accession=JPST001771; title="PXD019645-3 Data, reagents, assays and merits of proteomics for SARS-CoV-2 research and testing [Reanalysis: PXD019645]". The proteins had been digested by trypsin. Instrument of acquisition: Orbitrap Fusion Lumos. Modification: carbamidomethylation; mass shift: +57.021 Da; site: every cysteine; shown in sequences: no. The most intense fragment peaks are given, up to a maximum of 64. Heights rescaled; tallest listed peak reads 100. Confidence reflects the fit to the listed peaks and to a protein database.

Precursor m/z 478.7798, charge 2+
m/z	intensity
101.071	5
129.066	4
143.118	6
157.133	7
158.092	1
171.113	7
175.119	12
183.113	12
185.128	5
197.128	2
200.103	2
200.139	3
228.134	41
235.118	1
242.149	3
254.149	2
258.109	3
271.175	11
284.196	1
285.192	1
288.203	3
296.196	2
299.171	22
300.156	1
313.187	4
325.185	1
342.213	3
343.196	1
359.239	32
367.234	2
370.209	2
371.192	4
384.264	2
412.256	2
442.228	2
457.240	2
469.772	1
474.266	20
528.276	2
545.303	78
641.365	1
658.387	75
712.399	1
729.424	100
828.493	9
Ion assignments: 729.424 = y7, 545.303 = y5, 658.387 = y6, 228.134 = b3, 359.239 = y3, 299.171 = b4, 474.266 = y4, 175.119 = y1, 271.175 = y2-NH3, 828.493 = y8, 157.133 = AI-CO internal, 171.113 = AV internal, 143.118 = AV-CO internal, 185.128 = AI internal, 101.071 = a2, 129.066 = b2, 371.192 = AIAD internal, 258.109 = ADA internal, 200.139 = a3, 242.149 = AVA internal, 288.203 = y2, 342.213 = y3-NH3, 457.240 = y4-NH3, 528.276 = y5-NH3, 412.256 = b5, 158.092 = y1-NH3, 712.399 = y7-NH3, 300.156 = IAD internal, 284.196 = VAI internal, 641.365 = y6-NH3, 469.772 = parent-H2O(2+)
ID: GAVAIADAIR
Estimated confidence: confident, 99%
Formula: C41H73N13O13 | Monoisotopic mass: 955.5451 Da | Error: -0.0 ppm | Neutral mass: 955.545 Da